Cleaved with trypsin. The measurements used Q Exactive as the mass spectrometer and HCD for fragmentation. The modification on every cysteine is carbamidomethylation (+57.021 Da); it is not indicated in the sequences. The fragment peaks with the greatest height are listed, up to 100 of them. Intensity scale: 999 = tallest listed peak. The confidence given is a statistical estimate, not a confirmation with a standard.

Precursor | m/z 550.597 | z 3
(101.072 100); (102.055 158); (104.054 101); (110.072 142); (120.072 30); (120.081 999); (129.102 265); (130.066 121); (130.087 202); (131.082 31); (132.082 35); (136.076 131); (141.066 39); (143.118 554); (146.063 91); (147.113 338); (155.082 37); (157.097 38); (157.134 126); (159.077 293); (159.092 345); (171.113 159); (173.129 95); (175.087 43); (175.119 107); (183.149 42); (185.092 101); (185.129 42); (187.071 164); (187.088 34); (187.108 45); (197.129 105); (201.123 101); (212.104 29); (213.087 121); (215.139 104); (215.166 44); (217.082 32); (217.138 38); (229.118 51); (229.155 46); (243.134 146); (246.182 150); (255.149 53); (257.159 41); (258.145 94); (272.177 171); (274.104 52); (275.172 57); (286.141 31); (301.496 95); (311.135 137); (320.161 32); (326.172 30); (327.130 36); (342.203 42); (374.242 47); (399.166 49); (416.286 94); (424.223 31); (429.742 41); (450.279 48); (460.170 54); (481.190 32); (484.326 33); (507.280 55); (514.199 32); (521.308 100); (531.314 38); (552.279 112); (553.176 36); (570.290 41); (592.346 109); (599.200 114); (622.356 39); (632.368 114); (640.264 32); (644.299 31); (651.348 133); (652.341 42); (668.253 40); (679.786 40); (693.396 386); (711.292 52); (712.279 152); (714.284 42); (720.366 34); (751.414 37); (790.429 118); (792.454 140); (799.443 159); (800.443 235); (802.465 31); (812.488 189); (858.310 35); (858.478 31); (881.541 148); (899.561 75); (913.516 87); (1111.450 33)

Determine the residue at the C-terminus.
Lysine (K).

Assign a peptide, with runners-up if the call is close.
{"DASGEPDWVTAFVQK": "99%"}

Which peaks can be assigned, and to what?
* 101.072 = Imm-Q
* 102.055 = Imm-E
* 120.081 = Imm-F
* 129.102 = y1-H2O
* 130.087 = y1-NH3
* 147.113 = y1
* 159.077 = a2
* 159.092 = Imm-W
* 187.071 = b2
* 257.159 = y2-H2O
* 258.145 = y2-NH3
* 274.104 = b3
* 275.172 = y2
* 320.161 = int. TAF
* 374.242 = y3
* 399.166 = int. PDW
* 460.170 = b5
* 521.308 = y4
* 592.346 = y5
* 693.396 = y6
* 792.454 = y7

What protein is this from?
ATP-dependent DNA helicase DDX11 (DDX11, A0A8V0YLC1, Gallus gallus), residues 108 to 122.

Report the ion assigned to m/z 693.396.
That peak, m/z 693.396, is y6: the last 6 residues (TAFVQK), charge 1+.